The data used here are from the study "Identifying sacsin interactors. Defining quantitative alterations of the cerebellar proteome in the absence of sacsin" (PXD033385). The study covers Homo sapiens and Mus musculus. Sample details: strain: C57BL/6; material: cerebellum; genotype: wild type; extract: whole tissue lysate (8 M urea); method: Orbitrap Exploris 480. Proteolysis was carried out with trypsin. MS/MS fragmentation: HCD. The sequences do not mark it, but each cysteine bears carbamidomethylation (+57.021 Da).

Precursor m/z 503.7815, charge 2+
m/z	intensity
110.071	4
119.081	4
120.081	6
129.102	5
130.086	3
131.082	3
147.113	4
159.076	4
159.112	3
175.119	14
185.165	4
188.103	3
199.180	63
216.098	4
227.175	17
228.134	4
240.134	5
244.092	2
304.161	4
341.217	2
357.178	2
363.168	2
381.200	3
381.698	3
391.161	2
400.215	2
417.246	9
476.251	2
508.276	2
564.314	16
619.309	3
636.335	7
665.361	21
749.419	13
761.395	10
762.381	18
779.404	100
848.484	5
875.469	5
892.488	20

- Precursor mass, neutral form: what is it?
  Computed: 1005.548 Da. Method: (m/z − 1.00728) × 2.

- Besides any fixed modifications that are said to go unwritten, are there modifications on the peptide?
  None to report.

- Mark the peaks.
  m/z 147.113: y1 +K
m/z 508.276: y4 +DFV
m/z 636.335: y5 +Q
m/z 749.419: y6 +I
m/z 848.484: y7 +V
m/z 159.076: b2 +AS
m/z 129.102: y1-18
m/z 130.086: y1-17
m/z 619.309: y5-17
m/z 240.134: b3-18
m/z 131.082: a2
m/z 120.081: F immonium

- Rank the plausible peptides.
  ASVIQDFVK
Confidence in the match: secure
Apparently also in the isolation window: LLNTFLER/2 at m/z 503.29, with y1 175.119, b2 227.175, y2 304.161, b3 341.217, y3 417.246, y4 564.314, y5 665.361, y6 779.404, y7 892.488